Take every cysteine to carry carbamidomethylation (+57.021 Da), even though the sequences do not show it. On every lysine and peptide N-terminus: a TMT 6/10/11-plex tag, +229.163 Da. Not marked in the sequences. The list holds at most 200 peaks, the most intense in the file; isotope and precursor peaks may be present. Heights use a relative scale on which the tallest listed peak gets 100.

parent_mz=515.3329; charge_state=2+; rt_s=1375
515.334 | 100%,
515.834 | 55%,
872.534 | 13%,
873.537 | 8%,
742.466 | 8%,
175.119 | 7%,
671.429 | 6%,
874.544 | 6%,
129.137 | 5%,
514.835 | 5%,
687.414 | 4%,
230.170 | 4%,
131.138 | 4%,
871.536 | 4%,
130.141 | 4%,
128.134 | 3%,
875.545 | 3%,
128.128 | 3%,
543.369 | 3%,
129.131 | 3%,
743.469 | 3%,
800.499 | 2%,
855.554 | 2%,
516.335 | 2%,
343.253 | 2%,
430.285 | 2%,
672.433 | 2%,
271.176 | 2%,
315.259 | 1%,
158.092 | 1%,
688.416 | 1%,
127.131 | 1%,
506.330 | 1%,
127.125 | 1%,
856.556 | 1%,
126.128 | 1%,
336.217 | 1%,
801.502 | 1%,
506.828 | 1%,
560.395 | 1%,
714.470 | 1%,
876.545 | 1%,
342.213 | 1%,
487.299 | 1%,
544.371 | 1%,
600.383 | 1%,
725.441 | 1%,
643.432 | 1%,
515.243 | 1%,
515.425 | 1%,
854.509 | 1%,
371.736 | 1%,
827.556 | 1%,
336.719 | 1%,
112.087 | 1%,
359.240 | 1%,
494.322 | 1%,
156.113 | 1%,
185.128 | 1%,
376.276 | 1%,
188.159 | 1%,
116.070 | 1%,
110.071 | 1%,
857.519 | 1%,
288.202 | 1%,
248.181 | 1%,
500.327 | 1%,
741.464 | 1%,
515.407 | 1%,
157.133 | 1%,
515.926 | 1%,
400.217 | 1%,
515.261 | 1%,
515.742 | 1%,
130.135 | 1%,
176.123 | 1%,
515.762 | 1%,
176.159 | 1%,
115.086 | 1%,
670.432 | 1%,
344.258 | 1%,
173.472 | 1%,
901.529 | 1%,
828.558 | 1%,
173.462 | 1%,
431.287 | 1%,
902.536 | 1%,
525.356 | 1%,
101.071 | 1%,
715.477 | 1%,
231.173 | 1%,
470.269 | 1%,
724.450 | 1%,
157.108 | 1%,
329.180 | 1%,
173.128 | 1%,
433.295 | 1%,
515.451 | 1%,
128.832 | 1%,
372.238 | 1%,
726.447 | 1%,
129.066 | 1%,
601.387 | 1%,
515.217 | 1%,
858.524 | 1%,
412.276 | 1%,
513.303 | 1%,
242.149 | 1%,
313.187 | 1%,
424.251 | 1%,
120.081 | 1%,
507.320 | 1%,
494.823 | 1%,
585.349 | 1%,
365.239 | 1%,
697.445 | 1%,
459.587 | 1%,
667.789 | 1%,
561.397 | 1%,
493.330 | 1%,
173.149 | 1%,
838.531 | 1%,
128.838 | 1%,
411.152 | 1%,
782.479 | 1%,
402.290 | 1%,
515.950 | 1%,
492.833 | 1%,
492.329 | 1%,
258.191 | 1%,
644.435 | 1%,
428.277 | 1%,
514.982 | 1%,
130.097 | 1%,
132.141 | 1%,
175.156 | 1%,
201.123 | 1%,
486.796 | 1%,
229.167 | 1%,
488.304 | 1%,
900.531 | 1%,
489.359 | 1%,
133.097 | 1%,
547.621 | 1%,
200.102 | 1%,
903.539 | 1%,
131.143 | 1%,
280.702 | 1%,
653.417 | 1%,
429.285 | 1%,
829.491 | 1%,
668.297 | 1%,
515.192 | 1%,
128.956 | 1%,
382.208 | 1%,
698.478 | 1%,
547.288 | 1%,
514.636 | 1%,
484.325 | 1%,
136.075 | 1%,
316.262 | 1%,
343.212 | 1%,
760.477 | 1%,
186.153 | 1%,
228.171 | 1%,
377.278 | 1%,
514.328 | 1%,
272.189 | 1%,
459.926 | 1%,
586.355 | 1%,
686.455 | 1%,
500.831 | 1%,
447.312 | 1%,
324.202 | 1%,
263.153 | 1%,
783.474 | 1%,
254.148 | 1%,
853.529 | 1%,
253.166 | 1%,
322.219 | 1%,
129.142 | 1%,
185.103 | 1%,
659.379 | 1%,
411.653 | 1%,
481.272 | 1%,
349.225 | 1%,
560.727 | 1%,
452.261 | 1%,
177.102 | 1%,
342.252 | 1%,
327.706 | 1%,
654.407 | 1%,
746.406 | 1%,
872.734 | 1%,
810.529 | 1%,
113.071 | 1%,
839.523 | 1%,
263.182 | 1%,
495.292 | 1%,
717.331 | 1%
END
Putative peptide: LSLQALR
Probability correct: 99%
Molecular formula: C43[13C]4H85N12[15N]O12
Calculated monoisotopic mass: 1028.6545 Da
Precursor error: -3.2 ppm
Matched intensity: 61%
Backbone bonds with an ion: 6 of 6
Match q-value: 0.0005
Protein: Putative heat shock protein (CTHT_0058070, G0SCQ6)
Neutral mass: 1028.651 Da
Peak annotations: 101.071 is imm(Q), 112.087 is imm(R-NH3), 126.128 is tag reporter, 127.125 is tag reporter, 127.131 is tag reporter, 128.128 is tag reporter, 128.134 is tag reporter, 129.131 is tag reporter, 129.137 is tag reporter, 129.142 is tag reporter, 130.135 is tag reporter, 130.141 is tag reporter, 131.138 is tag reporter, 131.143 is tag reporter, 132.141 is tag reporter isotope, 157.108 is y(1)-H2O, 157.133 is internal AL-CO, 158.092 is y(1)-NH3, 173.128 is internal SL-CO, 175.119 is y(1), 176.123 is y(1) isotope, 185.128 is internal AL, 200.102 is internal QA, 201.123 is internal SL, 230.170 is intact tag, 231.173 is intact tag isotope, 242.149 is internal LQ, 271.176 is y(2)-NH3, 288.202 is y(2), 313.187 is internal LQA, 315.259 is a(1), 316.262 is a(1) isotope, 329.180 is internal SLQ, 342.213 is y(3)-NH3, 343.253 is b(1), 344.258 is b(1) isotope, 359.240 is y(3), 400.217 is internal SLQA, 402.290 is a(2), 412.276 is b(2)-H2O, 430.285 is b(2), 431.287 is b(2) isotope, 470.269 is y(4)-NH3, 487.299 is y(4), 488.304 is y(4) isotope, 506.330 is parent-H2O++, 506.828 is parent-H2O++ isotope, 515.334 is parent++, 525.356 is b(3)-H2O, 543.369 is b(3), 544.371 is b(3) isotope, 600.383 is y(5), 601.387 is y(5) isotope, 643.432 is a(4), 644.435 is a(4) isotope, 653.417 is b(4)-H2O, 654.407 is b(4)-NH3, 671.429 is b(4), 672.433 is b(4) isotope, 687.414 is y(6), 688.416 is y(6) isotope, 714.470 is a(5), 715.477 is a(5) isotope, 724.450 is b(5)-H2O, 725.441 is b(5)-NH3, 726.447 is b(5)-NH3 isotope, 742.466 is b(5), 743.469 is b(5) isotope, 827.556 is a(6), 828.558 is a(6) isotope, 838.531 is b(6)-NH3, 855.554 is b(6), 856.556 is b(6) isotope

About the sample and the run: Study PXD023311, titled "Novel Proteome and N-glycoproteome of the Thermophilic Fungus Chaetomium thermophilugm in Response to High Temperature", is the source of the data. The analysed material came from Thermochaetoides thermophila. Recorded for this sample: strain: CGMCC 3.17990; material: mycelium; medium: CCM medium; time: 3 days growth; temperature: 30, 50 and 55 °C mixed in one TMT set; fraction: 16. Protease: trypsin. Acquired on Q Exactive Plus with HCD.